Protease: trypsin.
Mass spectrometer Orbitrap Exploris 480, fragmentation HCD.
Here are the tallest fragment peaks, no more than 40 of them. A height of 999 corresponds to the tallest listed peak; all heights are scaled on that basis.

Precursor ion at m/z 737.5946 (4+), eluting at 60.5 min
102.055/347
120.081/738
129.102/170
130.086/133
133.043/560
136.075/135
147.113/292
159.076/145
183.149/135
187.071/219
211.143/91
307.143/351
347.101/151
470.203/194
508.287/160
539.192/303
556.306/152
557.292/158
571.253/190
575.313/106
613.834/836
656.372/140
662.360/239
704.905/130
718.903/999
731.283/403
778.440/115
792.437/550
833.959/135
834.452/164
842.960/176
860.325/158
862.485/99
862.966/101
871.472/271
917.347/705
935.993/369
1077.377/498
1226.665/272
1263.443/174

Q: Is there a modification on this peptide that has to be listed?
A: Yes, the peptide has carbamidomethylation on C19, carbamidomethylation on C22 and carbamidomethylation on C25.

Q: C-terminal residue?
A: It is lysine (K).

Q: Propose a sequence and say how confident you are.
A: GVTHLKPGDHALPIFTGEC(cam)GEC(cam)TYC(cam)K [0.99]

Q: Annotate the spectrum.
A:
147.113  y1
307.143  y2
470.203  y3
571.253  y4
731.283  y5
860.325  y6
917.347  y7
1077.377  y8
539.192  y8++
1263.443  y10
508.287  b5
557.292  b11++
1226.665  b12
613.834  b12++
662.360  b13++
718.903  b14++
792.437  b15++
842.960  b16++
871.472  b17++
935.993  b18++
130.086  y1-NH3
833.959  b16-H2O++
834.452  b16-NH3++
862.966  b17-NH3++
129.102  a2
159.076  internal TG
183.149  internal LP-CO
187.071  internal GE
211.143  internal LP
347.101  internal GEC(cam)
102.055  Imm-E
120.081  Imm-F
133.043  Imm-C(cam)
136.075  Imm-Y

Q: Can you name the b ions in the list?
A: b5, b11, b12, b13, b14, b15, b16, b17 and b18.

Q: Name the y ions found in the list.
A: y1, y2, y3, y4, y5, y6, y7, y8 and y10.